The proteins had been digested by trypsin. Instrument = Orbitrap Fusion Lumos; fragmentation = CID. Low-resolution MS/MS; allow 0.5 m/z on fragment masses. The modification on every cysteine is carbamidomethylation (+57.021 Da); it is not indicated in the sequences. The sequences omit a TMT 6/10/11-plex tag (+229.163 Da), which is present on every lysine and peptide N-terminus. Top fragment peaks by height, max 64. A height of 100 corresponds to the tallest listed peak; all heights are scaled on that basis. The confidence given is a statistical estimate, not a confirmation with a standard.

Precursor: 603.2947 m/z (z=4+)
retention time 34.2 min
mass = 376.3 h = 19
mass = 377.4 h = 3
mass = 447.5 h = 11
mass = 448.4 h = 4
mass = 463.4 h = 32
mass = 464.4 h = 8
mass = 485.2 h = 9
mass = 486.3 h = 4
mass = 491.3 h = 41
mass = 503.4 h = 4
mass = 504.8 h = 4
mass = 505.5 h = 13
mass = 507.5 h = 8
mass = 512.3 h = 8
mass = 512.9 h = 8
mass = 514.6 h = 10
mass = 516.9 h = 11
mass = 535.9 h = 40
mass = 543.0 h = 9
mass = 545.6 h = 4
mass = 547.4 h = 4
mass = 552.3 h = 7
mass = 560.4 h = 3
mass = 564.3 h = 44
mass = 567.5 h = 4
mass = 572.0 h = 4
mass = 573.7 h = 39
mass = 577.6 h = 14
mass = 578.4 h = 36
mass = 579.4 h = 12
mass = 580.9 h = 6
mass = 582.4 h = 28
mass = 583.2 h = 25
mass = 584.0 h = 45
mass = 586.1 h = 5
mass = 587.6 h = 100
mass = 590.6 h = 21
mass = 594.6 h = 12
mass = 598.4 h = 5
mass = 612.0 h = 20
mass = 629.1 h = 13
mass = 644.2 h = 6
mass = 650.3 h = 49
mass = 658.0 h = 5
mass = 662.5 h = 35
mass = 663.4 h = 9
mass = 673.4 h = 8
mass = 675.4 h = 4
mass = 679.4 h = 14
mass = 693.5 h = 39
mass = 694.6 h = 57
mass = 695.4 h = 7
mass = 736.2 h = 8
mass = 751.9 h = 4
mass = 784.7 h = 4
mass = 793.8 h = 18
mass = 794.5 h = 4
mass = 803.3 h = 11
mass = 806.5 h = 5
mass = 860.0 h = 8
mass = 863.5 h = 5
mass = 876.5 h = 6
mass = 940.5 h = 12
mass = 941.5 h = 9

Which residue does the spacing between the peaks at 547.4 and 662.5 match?
For a gap of 115.1, the match is aspartate (D), with residue mass 115.0.

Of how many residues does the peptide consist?
Number of residues: 17.

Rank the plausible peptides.
  LGM(+15.99)DYDGRPHCGLDDSK - 0.99

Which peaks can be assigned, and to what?
694.6 (b10 2+) | 650.3 (b15 3+) | 584.0 (y13 3+) | 491.3 (y11 3+) | 535.9 (b12 3+) | 693.5 (y4) | 573.7 (b13 3+) | 578.4 (y3) | 662.5 (b4) | 463.4 (y2) | 612.0 (b14 3+) | 376.3 (y1) | 793.8 (y12 2+ or b12-H2O 2+) | 679.4 (b16 3+) | 577.6 (b8 2+) | 940.5 (b6) | 579.4 (y3 13C) | 516.9 (b11 3+) | 803.3 (b12 2+) | 663.4 (b4 13C) | 941.5 (b6 13C) | 736.2 (y11 2+) | 512.3 (y7 2+) | 464.4 (y2 13C) | 580.9 (y8 2+) | 863.5 (y6) | 806.5 (y5) | 675.4 (y4-H2O) | 547.4 (b3) | 377.4 (y1 13C) | 560.4 (y3-H2O)